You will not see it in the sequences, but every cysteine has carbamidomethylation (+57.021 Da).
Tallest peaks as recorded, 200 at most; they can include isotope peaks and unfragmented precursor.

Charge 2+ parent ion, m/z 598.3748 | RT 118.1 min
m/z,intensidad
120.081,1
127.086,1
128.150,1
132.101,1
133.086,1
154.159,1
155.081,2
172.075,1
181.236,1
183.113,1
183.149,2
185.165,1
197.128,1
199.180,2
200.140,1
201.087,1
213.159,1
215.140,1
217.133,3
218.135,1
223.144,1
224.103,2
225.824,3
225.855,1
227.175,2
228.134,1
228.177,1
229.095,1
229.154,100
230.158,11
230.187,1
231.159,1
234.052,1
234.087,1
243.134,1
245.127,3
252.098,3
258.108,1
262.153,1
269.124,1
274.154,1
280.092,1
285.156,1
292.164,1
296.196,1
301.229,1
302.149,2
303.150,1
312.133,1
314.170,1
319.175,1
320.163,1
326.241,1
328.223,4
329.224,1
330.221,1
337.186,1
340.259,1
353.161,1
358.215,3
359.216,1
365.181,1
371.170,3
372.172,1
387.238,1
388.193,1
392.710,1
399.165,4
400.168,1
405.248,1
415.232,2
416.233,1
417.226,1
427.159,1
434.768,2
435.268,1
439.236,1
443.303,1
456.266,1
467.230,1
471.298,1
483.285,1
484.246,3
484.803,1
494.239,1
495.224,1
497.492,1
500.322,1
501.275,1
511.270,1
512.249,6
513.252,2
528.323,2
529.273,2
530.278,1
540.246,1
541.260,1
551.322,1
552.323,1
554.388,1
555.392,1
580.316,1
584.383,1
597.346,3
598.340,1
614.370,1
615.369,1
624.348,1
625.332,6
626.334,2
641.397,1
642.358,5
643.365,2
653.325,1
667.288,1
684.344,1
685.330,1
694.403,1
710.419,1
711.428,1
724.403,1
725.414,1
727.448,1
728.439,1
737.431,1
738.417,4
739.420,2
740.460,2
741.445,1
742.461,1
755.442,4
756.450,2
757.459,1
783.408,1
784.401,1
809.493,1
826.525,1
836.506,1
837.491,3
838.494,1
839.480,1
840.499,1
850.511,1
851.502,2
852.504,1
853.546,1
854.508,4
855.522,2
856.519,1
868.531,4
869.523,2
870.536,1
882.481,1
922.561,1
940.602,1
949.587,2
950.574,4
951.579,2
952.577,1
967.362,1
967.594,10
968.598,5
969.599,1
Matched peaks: 132.10 -> y1, 229.15 -> y2, 328.22 -> y3, 554.39 -> y5, 228.13 -> b2, 285.16 -> b3, 529.27 -> b5, 642.36 -> b6, 755.44 -> b7, 868.53 -> b8, 967.59 -> b9, 365.18 -> b4-17, 511.27 -> b5-18, 512.25 -> b5-17, 624.35 -> b6-18, 625.33 -> b6-17, 737.43 -> b7-18, 738.42 -> b7-17, 850.51 -> b8-18, 851.50 -> b8-17, 949.59 -> b9-18, 950.57 -> b9-17, 200.14 -> a2, 727.45 -> a7, 127.09 -> internal GP-28, 155.08 -> internal GP, 185.17 -> internal IV-28, 197.13 -> internal VP, 199.18 -> internal LI-28, 213.16 -> internal IV, 217.13 -> internal PF-28, 227.18 -> internal LI, 245.13 -> internal PF, 269.12 -> internal NGP, 302.15 -> internal GPF, 326.24 -> internal IIV, 340.26 -> internal LII, 415.23 -> internal GPFL, 471.30 -> internal PFLI, 584.38 -> internal PFLII, 120.08 -> F immonium, 218.14 -> internal PF-28+i, 228.18 -> internal LI+i, 230.16 -> y2+i, 231.16 -> y2+2i, 303.15 -> internal GPF+i, 329.22 -> y3+i, 416.23 -> internal GPFL+i, 513.25 -> b5-17+i, 530.28 -> b5+i, 555.39 -> y5+i, 626.33 -> b6-17+i, 643.37 -> b6+i, 739.42 -> b7-17+i, 756.45 -> b7+i, 757.46 -> b7+2i, 852.50 -> b8-17+i, 951.58 -> b9-17+i, 952.58 -> b9-17+2i, 968.60 -> b9+i, 969.60 -> b9+2i
Assignment: INGPFLIIVPL
ID confidence: secure
Mass error: -2.2 ppm
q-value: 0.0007
Neutral mass: 1194.735 Da
Order not fixed by the main ion series: I1-N2, P4-F5

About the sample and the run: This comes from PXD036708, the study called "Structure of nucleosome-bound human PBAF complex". Biological source: Homo sapiens. Sample conditions: strain: Expi293F; material: purified recombinant PBAF complex bound to acetylated nucleosome; treatment: DSS cross-linking with ADP-BeF3. The protein sample was treated with trypsin for digestion. The mass spectrometer used was Q Exactive, with HCD as the fragmentation method.